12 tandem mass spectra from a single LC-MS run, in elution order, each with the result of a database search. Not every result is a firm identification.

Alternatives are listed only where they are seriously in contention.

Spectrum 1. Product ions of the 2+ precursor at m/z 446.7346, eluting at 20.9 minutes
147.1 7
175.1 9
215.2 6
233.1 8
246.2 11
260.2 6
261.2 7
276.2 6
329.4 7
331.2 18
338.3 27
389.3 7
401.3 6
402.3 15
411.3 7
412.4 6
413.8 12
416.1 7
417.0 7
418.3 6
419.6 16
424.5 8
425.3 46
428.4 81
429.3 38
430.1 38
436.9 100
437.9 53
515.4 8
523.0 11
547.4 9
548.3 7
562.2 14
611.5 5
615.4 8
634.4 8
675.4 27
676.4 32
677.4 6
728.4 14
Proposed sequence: no confident match
Observed mass: 891.455 Da

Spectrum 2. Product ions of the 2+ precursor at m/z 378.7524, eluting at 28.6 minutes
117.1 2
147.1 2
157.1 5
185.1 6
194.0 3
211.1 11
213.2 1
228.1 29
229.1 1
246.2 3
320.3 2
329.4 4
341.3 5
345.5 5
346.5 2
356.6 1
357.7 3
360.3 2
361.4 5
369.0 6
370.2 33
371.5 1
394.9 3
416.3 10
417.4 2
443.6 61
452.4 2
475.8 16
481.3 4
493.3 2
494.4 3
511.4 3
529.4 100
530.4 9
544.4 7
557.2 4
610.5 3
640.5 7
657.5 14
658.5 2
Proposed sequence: VQLAVVK
Confidence: 0.95
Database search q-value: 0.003; Species: Butyrivibrio fibrisolvens; Observed mass: 755.490 Da; Order not fixed by the main ion series: A4-V5
Peak labels: 147.1 (y1) | 211.1 (b2-NH3) | 228.1 (b2) | 246.2 (y2) | 329.4 (y6 2+) | 341.3 (b3) | 370.2 (precursor-H2O 2+) | 416.3 (y4) | 417.4 (y4 13C) | 494.4 (b5-NH3) | 511.4 (b5) | 529.4 (y5) | 530.4 (y5 13C) | 610.5 (b6) | 640.5 (y6-NH3) | 657.5 (y6) | 658.5 (y6 13C)

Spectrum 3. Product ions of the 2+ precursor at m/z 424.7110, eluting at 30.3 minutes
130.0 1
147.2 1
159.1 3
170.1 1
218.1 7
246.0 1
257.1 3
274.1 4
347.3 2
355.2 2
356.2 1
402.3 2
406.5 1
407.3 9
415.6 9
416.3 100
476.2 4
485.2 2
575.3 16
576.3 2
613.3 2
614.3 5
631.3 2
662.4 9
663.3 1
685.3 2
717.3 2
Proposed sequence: WSVEEAK
Confidence: 0.99
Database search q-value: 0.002; Species: Butyrivibrio fibrisolvens; Observed mass: 847.407 Da; Order not fixed by the main ion series: none
Peak labels: 147.2 (y1) | 218.1 (y2) | 257.1 (b2-NH3) | 274.1 (b2) | 347.3 (y3) | 415.6 (precursor-H2O 2+) | 476.2 (y4) | 575.3 (y5) | 576.3 (y5 13C) | 614.3 (b5-NH3) | 631.3 (b5) | 662.4 (y6) | 663.3 (y6 13C)

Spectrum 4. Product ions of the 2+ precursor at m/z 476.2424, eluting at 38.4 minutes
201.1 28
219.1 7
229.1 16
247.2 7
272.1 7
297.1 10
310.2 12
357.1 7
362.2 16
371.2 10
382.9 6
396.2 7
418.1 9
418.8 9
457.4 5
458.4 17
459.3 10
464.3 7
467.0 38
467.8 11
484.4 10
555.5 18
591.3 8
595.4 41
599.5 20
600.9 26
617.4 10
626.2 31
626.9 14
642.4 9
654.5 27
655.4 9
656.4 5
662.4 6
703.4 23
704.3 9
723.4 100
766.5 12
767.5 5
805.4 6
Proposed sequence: DLQDAVYK
Confidence: 0.80
Observed mass: 950.470 Da
Peak labels: 201.1 (a2) | 229.1 (b2) | 310.2 (y2) | 357.1 (b3) | 362.2 (y6 2+) | 418.8 (y7 2+) | 467.0 (precursor-H2O 2+) | 595.4 (y5) | 642.4 (b6) | 723.4 (y6) | 805.4 (b7)

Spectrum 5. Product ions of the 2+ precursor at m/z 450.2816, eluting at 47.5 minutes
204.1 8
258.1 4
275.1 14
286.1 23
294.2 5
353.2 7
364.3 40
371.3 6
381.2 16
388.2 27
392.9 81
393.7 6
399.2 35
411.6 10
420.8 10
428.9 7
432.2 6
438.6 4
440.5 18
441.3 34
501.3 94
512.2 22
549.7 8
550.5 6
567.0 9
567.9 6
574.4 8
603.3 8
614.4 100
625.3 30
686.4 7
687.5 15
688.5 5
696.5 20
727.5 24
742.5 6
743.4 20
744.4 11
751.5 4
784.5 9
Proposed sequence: GDIIILAGK
Confidence: 0.95
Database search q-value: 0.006; Species: Butyrivibrio fibrisolvens; Observed mass: 898.549 Da; Order not fixed by the main ion series: G1-D2, G8-K9
Peak labels: 204.1 (y2) | 275.1 (y3) | 286.1 (b3) | 364.3 (y7 2+) | 381.2 (b4-H2O) | 388.2 (y4) | 399.2 (b4) | 441.3 (precursor-H2O 2+) | 501.3 (y5) | 512.2 (b5) | 614.4 (y6) | 625.3 (b6) | 696.5 (b7) | 727.5 (y7)

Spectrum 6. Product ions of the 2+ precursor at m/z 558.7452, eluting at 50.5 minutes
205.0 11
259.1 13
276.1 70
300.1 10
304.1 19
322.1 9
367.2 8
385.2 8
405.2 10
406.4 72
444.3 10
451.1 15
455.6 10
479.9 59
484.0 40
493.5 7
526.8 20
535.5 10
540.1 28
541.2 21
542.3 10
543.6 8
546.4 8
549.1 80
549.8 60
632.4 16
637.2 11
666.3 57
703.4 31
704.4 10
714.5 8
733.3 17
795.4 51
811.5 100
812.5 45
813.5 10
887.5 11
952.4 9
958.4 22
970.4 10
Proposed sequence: TGYEWWM(ox)K
Confidence: 0.90
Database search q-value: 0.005; Species: Butyrivibrio fibrisolvens; Observed mass: 1115.476 Da; Order not fixed by the main ion series: T1-G2, W6-M7
Peak labels: 276.1 (y2-H2O) | 304.1 (b3-H2O) | 322.1 (b3) | 451.1 (b4) | 479.9 (y6 2+) | 637.2 (b5) | 666.3 (y4) | 795.4 (y5) | 952.4 (b7-H2O) | 958.4 (y6) | 970.4 (b7)

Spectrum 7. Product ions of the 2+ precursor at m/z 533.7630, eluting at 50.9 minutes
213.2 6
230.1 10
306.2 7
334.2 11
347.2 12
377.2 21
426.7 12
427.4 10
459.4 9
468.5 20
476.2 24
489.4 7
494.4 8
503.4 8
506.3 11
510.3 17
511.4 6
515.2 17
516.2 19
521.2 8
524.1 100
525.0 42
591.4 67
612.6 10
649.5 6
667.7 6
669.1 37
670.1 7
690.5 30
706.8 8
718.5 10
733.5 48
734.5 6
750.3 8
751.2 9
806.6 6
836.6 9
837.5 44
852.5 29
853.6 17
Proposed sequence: NDFVPFAEK
Confidence: 0.90
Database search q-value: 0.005; Species: Butyrivibrio fibrisolvens; Observed mass: 1065.511 Da; Order not fixed by the main ion series: N1-D2, A7-K9
Peak labels: 213.2 (b2-NH3) | 230.1 (b2) | 347.2 (y3) | 377.2 (b3) | 476.2 (b4) | 494.4 (y4) | 591.4 (y5) | 690.5 (y6) | 837.5 (y7)

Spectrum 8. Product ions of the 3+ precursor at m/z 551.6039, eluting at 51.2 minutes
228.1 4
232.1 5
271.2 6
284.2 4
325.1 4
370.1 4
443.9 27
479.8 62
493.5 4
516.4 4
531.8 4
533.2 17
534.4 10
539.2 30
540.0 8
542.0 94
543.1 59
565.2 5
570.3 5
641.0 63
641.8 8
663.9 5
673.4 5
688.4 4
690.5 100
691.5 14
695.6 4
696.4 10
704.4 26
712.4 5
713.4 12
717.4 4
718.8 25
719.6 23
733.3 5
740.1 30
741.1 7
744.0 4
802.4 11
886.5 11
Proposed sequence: no reliable match
Observed mass: 1651.790 Da

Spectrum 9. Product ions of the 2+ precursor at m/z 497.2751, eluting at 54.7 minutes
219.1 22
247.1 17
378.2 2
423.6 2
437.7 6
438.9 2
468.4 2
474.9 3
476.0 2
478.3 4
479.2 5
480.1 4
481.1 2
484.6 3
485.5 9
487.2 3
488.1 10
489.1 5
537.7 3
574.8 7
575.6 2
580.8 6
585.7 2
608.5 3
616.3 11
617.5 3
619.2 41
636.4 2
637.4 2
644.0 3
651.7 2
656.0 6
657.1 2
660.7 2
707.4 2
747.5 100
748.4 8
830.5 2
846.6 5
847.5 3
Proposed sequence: FVMNELLK
Confidence: 0.75
Observed mass: 992.536 Da
Peak labels: 219.1 (a2) | 247.1 (b2) | 378.2 (b3) | 488.1 (precursor-H2O 2+) | 616.3 (y5) | 617.5 (y5 13C) | 747.5 (y6) | 748.4 (y6 13C) | 830.5 (b7-NH3) | 846.6 (y7) | 847.5 (b7)

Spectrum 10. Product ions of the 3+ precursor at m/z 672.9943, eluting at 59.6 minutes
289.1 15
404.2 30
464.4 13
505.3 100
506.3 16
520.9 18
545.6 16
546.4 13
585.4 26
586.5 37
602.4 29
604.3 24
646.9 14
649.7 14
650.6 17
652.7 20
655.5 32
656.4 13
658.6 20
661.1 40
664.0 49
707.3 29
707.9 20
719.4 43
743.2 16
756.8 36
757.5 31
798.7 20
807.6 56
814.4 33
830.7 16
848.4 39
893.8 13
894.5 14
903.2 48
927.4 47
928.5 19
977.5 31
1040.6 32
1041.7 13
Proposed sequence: unidentified
Observed mass: 2015.961 Da

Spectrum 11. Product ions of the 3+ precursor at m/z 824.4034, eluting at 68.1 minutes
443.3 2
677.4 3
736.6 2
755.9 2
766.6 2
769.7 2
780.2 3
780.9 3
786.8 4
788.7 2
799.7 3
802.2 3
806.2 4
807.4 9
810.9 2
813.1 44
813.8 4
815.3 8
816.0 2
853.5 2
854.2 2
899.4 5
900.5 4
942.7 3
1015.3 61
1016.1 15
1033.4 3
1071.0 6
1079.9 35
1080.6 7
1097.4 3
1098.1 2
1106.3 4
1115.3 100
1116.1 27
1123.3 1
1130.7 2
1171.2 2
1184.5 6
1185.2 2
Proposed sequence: NQAEPLLFSITKDDPEYYEAK
Confidence: 0.90
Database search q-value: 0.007; Species: Butyrivibrio fibrisolvens; Observed mass: 2470.188 Da; Order not fixed by the main ion series: N1-Q2, P5-F8, S9-D14, E16-K21
Peak labels: 443.3 (b4) | 780.2 (y13 2+) | 786.8 (b14 2+) | 802.2 (y6) | 899.4 (y7) | 900.5 (y7 13C) | 1015.3 (y17 2+) | 1079.9 (y18 2+) | 1115.3 (y19 2+)

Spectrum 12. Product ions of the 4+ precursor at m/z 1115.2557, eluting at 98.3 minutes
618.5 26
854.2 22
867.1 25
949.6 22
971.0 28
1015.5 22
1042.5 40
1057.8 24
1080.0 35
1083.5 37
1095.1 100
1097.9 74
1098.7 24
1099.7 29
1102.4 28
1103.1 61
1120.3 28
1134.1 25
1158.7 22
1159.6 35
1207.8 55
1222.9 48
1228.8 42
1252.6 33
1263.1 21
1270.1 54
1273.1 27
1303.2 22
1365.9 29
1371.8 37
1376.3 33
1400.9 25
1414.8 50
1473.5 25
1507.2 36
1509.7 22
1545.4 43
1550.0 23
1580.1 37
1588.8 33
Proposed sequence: not identified
Observed mass: 4456.994 Da

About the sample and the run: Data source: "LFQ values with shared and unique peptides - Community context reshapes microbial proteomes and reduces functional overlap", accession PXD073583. Recorded for this sample: medium: YCFA medium. Proteins were subjected to digestion with trypsin. For these spectra the fragmentation method was CID. Fragment tolerance: 0.5 m/z.